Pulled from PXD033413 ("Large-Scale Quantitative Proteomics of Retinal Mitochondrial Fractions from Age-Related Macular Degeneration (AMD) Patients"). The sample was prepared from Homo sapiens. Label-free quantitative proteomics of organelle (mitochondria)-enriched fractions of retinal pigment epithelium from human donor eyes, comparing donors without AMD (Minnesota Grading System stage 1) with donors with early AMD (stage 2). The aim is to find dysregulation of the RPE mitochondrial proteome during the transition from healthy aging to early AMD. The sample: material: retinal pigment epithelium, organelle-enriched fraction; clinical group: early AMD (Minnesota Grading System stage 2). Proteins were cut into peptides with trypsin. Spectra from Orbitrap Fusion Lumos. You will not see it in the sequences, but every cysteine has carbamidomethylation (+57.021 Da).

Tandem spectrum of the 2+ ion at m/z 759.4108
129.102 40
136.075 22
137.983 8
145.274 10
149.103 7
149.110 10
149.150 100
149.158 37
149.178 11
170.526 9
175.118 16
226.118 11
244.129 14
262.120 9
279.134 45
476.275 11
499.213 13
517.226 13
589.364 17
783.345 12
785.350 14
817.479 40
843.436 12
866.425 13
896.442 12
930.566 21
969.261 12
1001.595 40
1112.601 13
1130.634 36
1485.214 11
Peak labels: y1 +R = 175.118 | y7 = 817.479 | y8 +L = 930.566 | y9 +A = 1001.595 | b2 +KD = 244.129 | b2-H2O = 226.118
Sequences that fit: {"KDWSALSSLARQR": "90%"}
Calculated monoisotopic mass: 1516.8110 Da
Error: -2.6 ppm
Bonds covered: 5 of 12
Protein: Ladinin-1 (LAD1, O00515)
Taxon: Homo sapiens
Residues the ladder does not order: K1-D2, W3-S4, S7-Q12